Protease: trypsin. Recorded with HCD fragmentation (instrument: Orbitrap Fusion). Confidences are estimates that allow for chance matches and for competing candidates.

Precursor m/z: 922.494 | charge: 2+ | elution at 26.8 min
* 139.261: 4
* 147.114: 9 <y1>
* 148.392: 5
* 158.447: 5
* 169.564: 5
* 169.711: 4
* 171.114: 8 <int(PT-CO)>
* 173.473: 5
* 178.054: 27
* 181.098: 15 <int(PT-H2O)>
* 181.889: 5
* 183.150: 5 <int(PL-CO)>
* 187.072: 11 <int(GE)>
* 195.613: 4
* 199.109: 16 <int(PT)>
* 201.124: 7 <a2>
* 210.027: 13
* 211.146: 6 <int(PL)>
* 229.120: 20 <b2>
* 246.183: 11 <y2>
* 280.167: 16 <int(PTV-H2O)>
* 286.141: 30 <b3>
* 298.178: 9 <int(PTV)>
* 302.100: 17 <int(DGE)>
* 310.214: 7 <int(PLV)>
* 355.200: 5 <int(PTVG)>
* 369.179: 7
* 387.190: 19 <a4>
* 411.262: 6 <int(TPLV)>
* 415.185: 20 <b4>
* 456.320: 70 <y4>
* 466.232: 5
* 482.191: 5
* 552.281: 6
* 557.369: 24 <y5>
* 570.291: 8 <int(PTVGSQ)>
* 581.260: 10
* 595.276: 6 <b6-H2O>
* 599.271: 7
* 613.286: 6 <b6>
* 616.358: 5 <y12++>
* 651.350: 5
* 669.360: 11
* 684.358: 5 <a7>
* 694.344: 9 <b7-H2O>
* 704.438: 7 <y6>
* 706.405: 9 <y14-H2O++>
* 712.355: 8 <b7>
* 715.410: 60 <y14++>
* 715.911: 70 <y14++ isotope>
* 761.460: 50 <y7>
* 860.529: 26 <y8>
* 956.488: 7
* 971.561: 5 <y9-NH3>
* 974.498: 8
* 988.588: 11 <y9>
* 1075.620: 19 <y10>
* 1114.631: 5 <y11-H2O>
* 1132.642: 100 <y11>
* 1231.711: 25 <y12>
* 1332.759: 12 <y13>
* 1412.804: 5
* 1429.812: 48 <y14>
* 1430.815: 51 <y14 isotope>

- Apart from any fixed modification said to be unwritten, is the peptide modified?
  No modification to report.

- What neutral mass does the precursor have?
  From (m/z − 1.00728) × 2 we get 1842.973 Da.

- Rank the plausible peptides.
  1. IDGEPTVGSQVGFTPLVK (prob. 99%)

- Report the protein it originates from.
  Threonine synthase (thrC, Q1PUL7, Kuenenia stuttgartiensis), residues 73 to 90.

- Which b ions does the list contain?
  b2, b3, b4, b6 and b7.